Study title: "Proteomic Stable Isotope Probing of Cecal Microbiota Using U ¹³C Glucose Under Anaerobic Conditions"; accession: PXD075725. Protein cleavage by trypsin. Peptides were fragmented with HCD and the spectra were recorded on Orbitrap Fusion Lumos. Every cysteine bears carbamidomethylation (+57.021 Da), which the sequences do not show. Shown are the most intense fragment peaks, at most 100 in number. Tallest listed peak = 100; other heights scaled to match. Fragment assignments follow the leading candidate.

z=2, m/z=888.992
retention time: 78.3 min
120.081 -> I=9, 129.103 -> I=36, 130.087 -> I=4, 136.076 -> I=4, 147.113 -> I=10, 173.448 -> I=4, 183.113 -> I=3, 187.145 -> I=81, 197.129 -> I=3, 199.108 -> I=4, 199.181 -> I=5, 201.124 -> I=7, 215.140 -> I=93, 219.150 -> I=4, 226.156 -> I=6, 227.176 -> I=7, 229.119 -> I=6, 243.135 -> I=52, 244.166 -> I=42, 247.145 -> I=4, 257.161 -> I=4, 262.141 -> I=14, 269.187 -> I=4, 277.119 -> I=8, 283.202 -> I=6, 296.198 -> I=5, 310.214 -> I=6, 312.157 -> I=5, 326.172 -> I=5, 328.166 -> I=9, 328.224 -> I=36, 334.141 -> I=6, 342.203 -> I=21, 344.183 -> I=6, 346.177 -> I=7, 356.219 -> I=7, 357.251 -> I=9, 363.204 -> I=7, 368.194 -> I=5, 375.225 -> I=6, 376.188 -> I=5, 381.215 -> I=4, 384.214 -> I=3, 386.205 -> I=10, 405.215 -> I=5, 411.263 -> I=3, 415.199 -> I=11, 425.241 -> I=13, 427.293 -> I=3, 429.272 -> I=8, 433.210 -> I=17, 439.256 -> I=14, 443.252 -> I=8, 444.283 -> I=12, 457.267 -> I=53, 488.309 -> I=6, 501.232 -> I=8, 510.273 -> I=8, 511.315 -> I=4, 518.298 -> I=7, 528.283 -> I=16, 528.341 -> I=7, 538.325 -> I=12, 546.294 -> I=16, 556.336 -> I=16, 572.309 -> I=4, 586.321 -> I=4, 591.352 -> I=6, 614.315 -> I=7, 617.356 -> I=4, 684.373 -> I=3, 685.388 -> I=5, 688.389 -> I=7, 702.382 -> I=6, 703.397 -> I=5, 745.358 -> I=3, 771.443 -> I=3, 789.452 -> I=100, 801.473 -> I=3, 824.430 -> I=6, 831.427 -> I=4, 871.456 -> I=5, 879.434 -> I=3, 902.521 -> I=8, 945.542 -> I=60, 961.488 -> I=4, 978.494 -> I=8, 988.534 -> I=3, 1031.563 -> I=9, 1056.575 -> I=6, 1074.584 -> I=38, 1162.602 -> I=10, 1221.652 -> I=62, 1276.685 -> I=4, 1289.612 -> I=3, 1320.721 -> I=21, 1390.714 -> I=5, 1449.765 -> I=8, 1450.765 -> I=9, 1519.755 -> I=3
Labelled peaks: 147.113 (y1 +K), 244.166 (y2 +P), 357.251 (y3 +L), 444.283 (y4 +S), 591.352 (y5 +F), 789.452 (y7 +PT), 945.542 (y9 +GV), 1074.584 (y10 +E), 1221.652 (y11 +F), 1320.721 (y12 +V), 1449.765 (y13 +E), 215.140 (b2 +TL), 328.224 (b3 +L), 457.267 (b4 +E), 556.336 (b5 +V), 988.534 (b9), 129.103 (y1-18), 130.087 (y1-17), 226.156 (y2-18), 771.443 (y7-18), 1056.575 (y10-18), 197.129 (b2-18), 310.214 (b3-18), 439.256 (b4-18), 538.325 (b5-18), 685.388 (b6-18), 871.456 (b8-18), 187.145 (a2), 429.272 (a4), 528.341 (a5), 183.113 (internal-SL-18), 199.108 (internal-PT), 199.181 (internal-LL-28), 201.124 (internal-SL), 219.150 (internal-VF-28), 227.176 (internal-LL), 229.119 (internal-EV), 243.135 (internal-LE), 247.145 (internal-VF), 277.119 (internal-FE), 328.166 (internal-PTF-18), 334.141 (internal-FEG), 342.203 (internal-LEV), 346.177 (internal-PTF), 356.219 (internal-LLE), 376.188 (internal-EVF), 433.210 (internal-VFEG), 546.294 (internal-PTFSL), 120.081 (immonium F), 1450.765 (y13+i)
Best hit: TLLEVFEGVPTFSLPK, 0.99
PTMs: none | Molecular formula: C85H133N17O24 | Monoisotopic mass: 1775.9709 Da
Another precursor seems to contribute: GAKEDLMETIAELIDK (2+, m/z 888.46): 257.161 (b3), 262.141 (y2), 375.225 (y3), 386.205 (b4), 488.309 (y4), 501.232 (b5), 614.315 (b6), 617.356 (y5), 688.389 (y6), 745.358 (b7), 801.473 (y7), 902.521 (y8), 1031.563 (y9), 1162.602 (y10), 1390.714 (y12), 1519.755 (y13)